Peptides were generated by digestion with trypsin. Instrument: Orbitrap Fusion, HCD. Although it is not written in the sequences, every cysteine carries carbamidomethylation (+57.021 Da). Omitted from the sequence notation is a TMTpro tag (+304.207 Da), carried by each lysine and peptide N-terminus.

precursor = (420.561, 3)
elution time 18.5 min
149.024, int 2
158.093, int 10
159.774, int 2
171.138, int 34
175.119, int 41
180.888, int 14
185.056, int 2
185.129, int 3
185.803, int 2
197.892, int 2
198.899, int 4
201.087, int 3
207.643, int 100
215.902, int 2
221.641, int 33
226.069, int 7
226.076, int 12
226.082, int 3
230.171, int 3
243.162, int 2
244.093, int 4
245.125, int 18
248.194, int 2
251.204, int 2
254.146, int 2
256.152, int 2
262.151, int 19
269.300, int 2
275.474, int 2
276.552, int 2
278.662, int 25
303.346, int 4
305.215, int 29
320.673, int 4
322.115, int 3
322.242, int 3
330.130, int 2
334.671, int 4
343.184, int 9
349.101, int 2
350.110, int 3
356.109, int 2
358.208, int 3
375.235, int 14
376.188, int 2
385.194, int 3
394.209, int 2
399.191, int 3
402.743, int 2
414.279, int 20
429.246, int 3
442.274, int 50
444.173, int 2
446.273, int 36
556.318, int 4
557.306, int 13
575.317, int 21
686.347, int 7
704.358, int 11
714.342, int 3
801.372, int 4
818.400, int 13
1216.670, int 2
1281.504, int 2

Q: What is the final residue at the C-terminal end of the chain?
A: Arginine, written R.

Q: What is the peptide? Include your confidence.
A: HNEEALSR (99%)

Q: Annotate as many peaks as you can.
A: 175.119 y1; 262.151 y2; 375.235 y3; 446.273 y4; 575.317 y5; 704.358 y6; 818.400 y7; 442.274 b1; 221.641 b1++; 556.318 b2; 278.662 b2++; 343.184 b3++; 158.093 y1-NH3; 245.125 y2-NH3; 358.208 y3-NH3; 429.246 y4-NH3; 557.306 y5-H2O; 686.347 y6-H2O; 801.372 y7-NH3; 334.671 b3-NH3++; 399.191 b4-NH3++; 414.279 a1; 185.129 internal-AL; 201.087 internal-EA; 226.082 internal-NE-H2O; 244.093 internal-NE; 330.130 internal-EEA; 444.173 internal-NEEA; 305.215 whole tag

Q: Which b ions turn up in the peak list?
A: b1, b2 and b3.

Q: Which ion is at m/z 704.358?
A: The ion observed at m/z 704.358 is y6. It represents the last 6 residues (EEALSR), charge 1+.